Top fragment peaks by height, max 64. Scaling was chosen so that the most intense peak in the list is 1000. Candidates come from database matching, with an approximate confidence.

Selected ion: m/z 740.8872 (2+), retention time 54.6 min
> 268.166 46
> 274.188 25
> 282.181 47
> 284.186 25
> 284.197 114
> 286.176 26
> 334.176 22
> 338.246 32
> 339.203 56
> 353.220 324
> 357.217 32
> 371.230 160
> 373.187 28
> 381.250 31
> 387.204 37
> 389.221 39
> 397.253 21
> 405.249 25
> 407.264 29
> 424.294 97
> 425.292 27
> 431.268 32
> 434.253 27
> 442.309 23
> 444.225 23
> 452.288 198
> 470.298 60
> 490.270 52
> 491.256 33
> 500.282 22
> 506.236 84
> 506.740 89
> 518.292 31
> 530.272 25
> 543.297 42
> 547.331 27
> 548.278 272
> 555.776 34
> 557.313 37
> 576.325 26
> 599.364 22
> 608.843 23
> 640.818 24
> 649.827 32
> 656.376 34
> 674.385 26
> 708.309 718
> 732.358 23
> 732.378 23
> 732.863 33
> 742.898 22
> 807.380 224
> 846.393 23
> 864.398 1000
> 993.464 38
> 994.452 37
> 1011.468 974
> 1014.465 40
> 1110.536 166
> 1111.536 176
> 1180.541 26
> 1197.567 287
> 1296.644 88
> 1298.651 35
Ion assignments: y4 (491.256), y5 (548.278), y6 (708.309), y7 (807.380), y8 (864.398), y9 (1011.468), y9++ (506.236), y10 (1110.536), y10++ (555.776), y11 (1197.567), y12 (1296.644), b3 (284.197), b4 (371.230), b5 (470.298), b7 (674.385), y3-NH3 (387.204), y5-H2O (530.272), y8-H2O (846.393), y9-H2O (993.464), y9-NH3 (994.452), y11-NH3 (1180.541), b4-H2O (353.220), b5-H2O (452.288), b6-H2O (599.364), b7-H2O (656.376), p-NH3++ (732.378), int(VSV-H2O) (268.166), int(VSV) (286.176), int(SVF) (334.176), y9++ 13C (506.740), y10 13C (1111.536)
Candidate: ALVSVFGVC(cam)GSQTR
P(correct): 99%
Modifications: carbamidomethylation on C9
Theoretical neutral mass: 1479.7504 Da
Cleavages seen: 9 of 13
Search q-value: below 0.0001

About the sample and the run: Material from Adineta vaga was analysed. Sample conditions: material: whole animal soluble protein extract. Protease for the digest: trypsin. MS used: timsTOF Pro.